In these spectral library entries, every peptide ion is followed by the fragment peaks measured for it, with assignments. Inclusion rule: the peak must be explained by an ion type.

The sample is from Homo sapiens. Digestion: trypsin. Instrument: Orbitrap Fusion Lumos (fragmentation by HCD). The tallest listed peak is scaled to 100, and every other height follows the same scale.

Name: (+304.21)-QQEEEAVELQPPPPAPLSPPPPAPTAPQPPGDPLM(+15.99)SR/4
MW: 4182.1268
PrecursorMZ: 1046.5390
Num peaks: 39
195.11 11 internal PP
226.12 20 internal QP
252.13 10 internal PPG
266.15 16 internal PPA
363.20 32 internal PPPA
433.27 14 b1
444.72 10 y8^2
460.25 54 internal PPPPA
476.29 9 internal PPAPL
493.24 70 y9^2
555.32 50 y5-CH4SO
561.33 18 b2
563.32 13 internal PPAPLS
573.34 10 internal PPPAPL
619.32 88 y5
690.37 22 b3
819.42 25 b4
840.94 17 y17-CH4SO^2
872.94 21 y17^2
921.47 34 y18^2
937.99 19 y19-CH4SO^2
948.46 47 b5
969.99 45 y19^2
970.49 65 y19^2 13C
985.48 65 y9
1019.50 89 b6
1118.56 77 b7
1146.59 27 y11-CH4SO
1210.59 53 y11
1247.61 73 b8
1316.20 19 y27-CH4SO^2
1348.20 25 y27^2
1360.69 50 b9
1415.73 11 y14-CH4SO
1460.76 10 a10
1479.72 13 y14
1488.75 100 b10
1744.86 10 y17
1745.87 13 y17 13C
Probability: 0.99